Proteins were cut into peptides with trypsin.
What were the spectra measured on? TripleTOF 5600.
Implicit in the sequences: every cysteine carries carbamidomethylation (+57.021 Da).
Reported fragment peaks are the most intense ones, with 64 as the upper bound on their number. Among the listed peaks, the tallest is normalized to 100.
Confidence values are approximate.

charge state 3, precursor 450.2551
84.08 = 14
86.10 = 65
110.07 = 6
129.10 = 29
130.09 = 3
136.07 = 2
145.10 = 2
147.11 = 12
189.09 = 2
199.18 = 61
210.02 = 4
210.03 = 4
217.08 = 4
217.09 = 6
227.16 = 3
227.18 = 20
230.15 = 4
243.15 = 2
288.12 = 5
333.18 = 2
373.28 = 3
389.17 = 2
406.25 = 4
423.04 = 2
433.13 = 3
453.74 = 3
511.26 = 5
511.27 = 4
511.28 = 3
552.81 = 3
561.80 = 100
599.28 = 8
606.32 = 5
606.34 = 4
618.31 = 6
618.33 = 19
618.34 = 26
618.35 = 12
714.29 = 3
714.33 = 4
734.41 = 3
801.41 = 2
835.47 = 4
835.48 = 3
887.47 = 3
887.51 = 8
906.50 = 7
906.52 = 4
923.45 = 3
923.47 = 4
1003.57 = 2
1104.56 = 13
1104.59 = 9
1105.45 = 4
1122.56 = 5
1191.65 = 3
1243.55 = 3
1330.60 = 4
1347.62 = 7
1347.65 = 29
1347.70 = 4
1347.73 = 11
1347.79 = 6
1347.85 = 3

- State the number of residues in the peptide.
  Length: 12 residues.

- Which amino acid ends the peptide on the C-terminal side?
  Lysine, i.e. K.

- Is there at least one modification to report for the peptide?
  No, there is none to report.

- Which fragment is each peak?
  561.80 [y10^2], 86.10 [immonium L/I], 199.18 [a2], 129.10 [y1-18], 618.34 [y11^2], 227.18 [b2], 84.08 [immonium K-17], 1104.56 [y10-18], 147.11 [y1], 606.32 [y5], 288.12 [int(TDA)], 835.47 [y7], 511.27 [y9^2], 406.25 [y3], 906.52 [y8], 130.09 [y1-17], 734.41 [y6]

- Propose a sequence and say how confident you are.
  IITDATKAEMKK (prob. 99%)